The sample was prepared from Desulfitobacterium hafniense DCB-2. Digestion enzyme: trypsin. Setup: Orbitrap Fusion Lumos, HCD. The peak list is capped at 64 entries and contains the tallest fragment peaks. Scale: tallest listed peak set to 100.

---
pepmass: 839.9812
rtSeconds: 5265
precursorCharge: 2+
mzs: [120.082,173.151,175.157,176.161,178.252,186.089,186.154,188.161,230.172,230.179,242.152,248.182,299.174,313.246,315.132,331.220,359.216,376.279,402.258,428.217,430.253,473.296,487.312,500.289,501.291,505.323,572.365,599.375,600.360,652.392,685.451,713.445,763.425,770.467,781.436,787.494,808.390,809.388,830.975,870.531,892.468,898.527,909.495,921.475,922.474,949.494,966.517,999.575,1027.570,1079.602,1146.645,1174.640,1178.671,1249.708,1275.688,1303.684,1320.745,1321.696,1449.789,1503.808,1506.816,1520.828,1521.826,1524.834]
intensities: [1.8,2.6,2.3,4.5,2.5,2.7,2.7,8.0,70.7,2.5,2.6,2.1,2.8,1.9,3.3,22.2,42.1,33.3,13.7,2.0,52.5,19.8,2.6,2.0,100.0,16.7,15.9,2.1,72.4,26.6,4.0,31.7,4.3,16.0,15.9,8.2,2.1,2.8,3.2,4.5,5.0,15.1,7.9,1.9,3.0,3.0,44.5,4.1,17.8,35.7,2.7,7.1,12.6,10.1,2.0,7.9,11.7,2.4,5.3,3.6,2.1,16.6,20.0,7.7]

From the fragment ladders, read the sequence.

Converting the precursor at m/z 839.9812 (2+) to neutral mass gives 1677.948 Da.

y-ion series, C-terminus onward, starting at 19.018 (water plus a proton):
y1 376.279: +357.261 = K(+229.16)
y2 505.323: +129.044 = E
y3 652.392: +147.069 = F
y4 781.436: +129.044 = E
y5 909.495: +128.059 = Q
y6 966.517: +57.022 = G
y7 1079.602: +113.085 = L/I
y8 1178.671: +99.069 = V
y9 1249.708: +71.037 = A
y10 1320.745: +71.037 = A
From the last y ion to the whole peptide (MH+): 358.21 = E with the terminal +229.16

b series from the N-terminal end, starting value H+ (1.007):
b1 359.216: +358.209 = E with the terminal +229.16
b2 430.253: +71.037 = A
b3 501.291: +71.038 = A
b4 600.360: +99.069 = V
b5 713.445: +113.085 = L/I
b6 770.467: +57.022 = G
b7 898.527: +128.060 = Q
b8 1027.570: +129.043 = E
b9 1174.640: +147.070 = F
b10 1303.684: +129.044 = E
Delta (MH+ - H2O - last b): 357.26 = K(+229.16)

The matched peptide reads [TMT6plex]-EAAVLGQEFEK[TMT6plex] and has a calculated mass of 1677.934 Da. The steps do not tell L from I, so the letters chosen there are not shown by the ladders.

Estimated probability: 99%
Peak assignments: 120.08 -> imm(F); 186.09 -> GQ internal; 230.17 -> tag ion; 242.15 -> AAV internal; 299.17 -> LGQ internal; 315.13 -> GQE internal; 331.22 -> a(1); 359.22 -> b(1); 376.28 -> y(1); 402.26 -> a(2); 428.22 -> LGQE internal; 430.25 -> b(2); 473.30 -> a(3); 487.31 -> y(2)-H2O; 501.29 -> b(3); 505.32 -> y(2); 572.37 -> a(4); 600.36 -> b(4); 652.39 -> y(3); 685.45 -> a(5); 713.45 -> b(5); 763.43 -> y(4)-H2O; 770.47 -> b(6); 781.44 -> y(4); 830.98 -> precursor-H2O^2; 870.53 -> a(7); 892.47 -> y(5)-NH3; 898.53 -> b(7); 909.50 -> y(5); 949.49 -> y(6)-NH3; 966.52 -> y(6); 999.58 -> a(8); 1027.57 -> b(8); 1079.60 -> y(7); 1146.65 -> a(9); 1174.64 -> b(9); 1178.67 -> y(8); 1249.71 -> y(9); 1275.69 -> a(10); 1303.68 -> b(10); 1320.75 -> y(10)